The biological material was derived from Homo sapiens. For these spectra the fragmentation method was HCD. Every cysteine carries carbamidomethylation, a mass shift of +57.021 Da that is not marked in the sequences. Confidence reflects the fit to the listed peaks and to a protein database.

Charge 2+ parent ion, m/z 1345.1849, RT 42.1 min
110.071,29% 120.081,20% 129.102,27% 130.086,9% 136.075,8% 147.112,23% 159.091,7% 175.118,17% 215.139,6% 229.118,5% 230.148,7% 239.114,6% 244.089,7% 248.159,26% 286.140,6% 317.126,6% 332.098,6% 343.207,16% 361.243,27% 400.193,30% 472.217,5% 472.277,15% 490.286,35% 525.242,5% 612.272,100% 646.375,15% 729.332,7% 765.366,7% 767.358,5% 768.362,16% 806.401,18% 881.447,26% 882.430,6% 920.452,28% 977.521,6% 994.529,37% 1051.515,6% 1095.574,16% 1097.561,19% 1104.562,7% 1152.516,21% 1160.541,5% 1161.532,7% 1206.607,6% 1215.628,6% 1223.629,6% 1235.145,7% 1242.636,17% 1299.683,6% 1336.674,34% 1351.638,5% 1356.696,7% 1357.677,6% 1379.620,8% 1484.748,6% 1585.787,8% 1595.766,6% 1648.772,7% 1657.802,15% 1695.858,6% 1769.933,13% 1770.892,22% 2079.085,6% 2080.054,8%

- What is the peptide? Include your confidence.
  NERPDGVLLTFGGQTALNCGVELTK
Match confidence: 99%

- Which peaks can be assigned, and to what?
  [(612.272, "b5"), (994.529, "b9"), (490.286, "y4"), (1336.674, "p-NH3++"), (400.193, "b3"), (920.452, "y8"), (361.243, "y3"), (129.102, "y1-H2O"), (881.447, "b8"), (248.159, "y2"), (147.112, "y1"), (120.081, "immonium F"), (806.401, "y7"), (1242.636, "b11"), (1095.574, "b10"), (768.362, "b7"), (646.375, "y6"), (472.277, "y4-H2O"), (1769.933, "b17"), (130.086, "y1-NH3"), (1585.787, "b15"), (230.148, "y2-H2O"), (1104.562, "y10"), (1356.696, "b13"), (244.089, "b2"), (1299.683, "b12"), (317.126, "int(CGV)"), (1695.858, "y16"), (1223.629, "y23++"), (286.140, "int(GVE)"), (1484.748, "b14"), (215.139, "int(LT)"), (229.118, "int(VE)")]

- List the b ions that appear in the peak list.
  b2, b3, b5, b7, b8, b9, b10, b11, b12, b13, b14, b15 and b17.

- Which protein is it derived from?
  Multifunctional protein CAD (CAD, P27708), residues 466 to 490.

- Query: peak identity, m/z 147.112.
  m/z 147.112 = y1; the last residue (K), charge 1+.